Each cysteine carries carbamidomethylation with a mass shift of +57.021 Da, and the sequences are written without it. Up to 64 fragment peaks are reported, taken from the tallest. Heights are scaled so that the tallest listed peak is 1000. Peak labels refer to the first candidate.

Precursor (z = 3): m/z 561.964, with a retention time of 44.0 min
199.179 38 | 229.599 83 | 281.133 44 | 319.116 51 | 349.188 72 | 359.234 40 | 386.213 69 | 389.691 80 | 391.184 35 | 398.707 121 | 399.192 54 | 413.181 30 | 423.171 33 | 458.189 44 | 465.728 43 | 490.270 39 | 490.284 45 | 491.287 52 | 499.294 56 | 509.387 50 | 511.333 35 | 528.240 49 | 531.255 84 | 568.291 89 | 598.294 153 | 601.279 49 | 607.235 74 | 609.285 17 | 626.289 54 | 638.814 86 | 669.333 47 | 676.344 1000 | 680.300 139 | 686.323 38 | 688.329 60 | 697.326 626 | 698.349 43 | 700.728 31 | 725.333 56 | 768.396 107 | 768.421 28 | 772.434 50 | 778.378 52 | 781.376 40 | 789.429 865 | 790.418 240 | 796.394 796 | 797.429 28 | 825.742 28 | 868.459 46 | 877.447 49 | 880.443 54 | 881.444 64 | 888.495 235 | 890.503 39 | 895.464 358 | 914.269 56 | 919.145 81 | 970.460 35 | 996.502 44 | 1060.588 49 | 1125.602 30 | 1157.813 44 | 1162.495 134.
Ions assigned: 490.284 -> y4+; 676.344 -> y6+ +DA; 789.429 -> y7+ +L; 888.495 -> y8+ +V; 626.289 -> b6+; 697.326 -> b7+ +A; 796.394 -> b8+ +V; 895.464 -> b9+ +V; 386.213 -> y7-H2O++; 680.300 -> b7-NH3+; 778.378 -> b8-H2O+; 389.691 -> b8-H2O++; 877.447 -> b9-H2O+; 598.294 -> a6+; 669.333 -> a7+; 768.396 -> a8+
Possible identities:
1. EGRDPAAVVLDAMLAR (99%)
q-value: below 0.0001
Source protein: D-aminoacylase (CCNA_03573, A0A0H3CDF8)
Location: 395-410
Observed mass: 1682.870 Da
Order taken from the database: E1-A6, D11-A12, M13-R16

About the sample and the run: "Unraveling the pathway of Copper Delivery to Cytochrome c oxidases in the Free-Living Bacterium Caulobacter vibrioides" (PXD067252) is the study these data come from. In terms of species, the sample is from Caulobacter vibrioides NA1000. Peptides were produced with trypsin as the protease. The mass spectrometer used for acquisition was timsTOF Pro.